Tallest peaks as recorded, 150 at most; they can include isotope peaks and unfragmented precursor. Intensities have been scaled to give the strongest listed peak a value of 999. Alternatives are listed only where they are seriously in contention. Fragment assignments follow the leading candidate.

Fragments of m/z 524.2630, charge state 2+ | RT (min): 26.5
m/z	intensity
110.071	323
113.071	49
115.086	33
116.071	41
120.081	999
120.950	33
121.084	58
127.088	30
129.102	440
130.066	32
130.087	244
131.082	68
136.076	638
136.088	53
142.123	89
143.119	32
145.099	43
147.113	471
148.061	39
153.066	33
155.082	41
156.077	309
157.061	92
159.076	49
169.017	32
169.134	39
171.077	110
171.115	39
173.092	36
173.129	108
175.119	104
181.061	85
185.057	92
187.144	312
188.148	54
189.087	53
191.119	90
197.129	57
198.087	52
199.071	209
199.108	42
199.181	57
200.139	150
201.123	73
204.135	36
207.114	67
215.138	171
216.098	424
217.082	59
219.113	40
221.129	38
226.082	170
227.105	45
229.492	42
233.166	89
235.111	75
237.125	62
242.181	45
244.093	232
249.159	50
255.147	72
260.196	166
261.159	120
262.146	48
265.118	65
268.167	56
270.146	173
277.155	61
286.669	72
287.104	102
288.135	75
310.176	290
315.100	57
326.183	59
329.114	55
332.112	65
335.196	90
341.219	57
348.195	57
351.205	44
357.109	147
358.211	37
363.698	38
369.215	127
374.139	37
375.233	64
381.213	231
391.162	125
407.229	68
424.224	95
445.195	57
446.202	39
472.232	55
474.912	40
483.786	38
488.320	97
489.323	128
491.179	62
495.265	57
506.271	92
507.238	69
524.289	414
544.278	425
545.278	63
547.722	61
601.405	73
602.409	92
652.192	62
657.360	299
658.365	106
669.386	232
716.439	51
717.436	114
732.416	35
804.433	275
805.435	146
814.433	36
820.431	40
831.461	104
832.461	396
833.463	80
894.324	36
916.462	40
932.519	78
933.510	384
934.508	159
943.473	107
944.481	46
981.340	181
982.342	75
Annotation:
120.081	imm(F)
121.084	imm(F) isotope
129.102	y1-18
130.087	y1-17
136.076	imm(Y)
147.113	y1
216.098	a2
226.082	b2-18
244.093	b2
310.176	y2
348.195	int LYA
374.139	b3-17
381.213	y3
391.162	b3
424.224	int FLY
544.278	y4
545.278	y4 isotope
657.360	y5
658.365	y5 isotope
804.433	y6
805.435	y6 isotope
Sequence: NEFLYAYK
Assignment confidence: 99%
Also possible: -
Modifications: none
Molecular formula: C51H70N10O14
Monoisotopic mass: 1046.5073 Da
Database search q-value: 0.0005
Apparently also in the isolation window: ITDDIIISR [z=2] - y1 175.119, b2 215.138, y3 375.233, b4 445.195, y4 488.320, y5 601.405, y7 831.461

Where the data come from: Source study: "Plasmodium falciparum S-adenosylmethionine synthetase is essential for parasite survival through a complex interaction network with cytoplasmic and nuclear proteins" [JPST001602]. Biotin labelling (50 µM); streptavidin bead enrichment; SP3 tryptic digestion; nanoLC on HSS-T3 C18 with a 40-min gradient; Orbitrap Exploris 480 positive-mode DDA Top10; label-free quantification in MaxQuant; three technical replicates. Sample details: organism: Plasmodium falciparum; strain: NF54; extract: streptavidin pull-down of biotinylated proteins; method: nanoLC-MS/MS Orbitrap Exploris 480 DDA positive mode. Digestion of the proteins employed trypsin. Peptide fragmentation: HCD.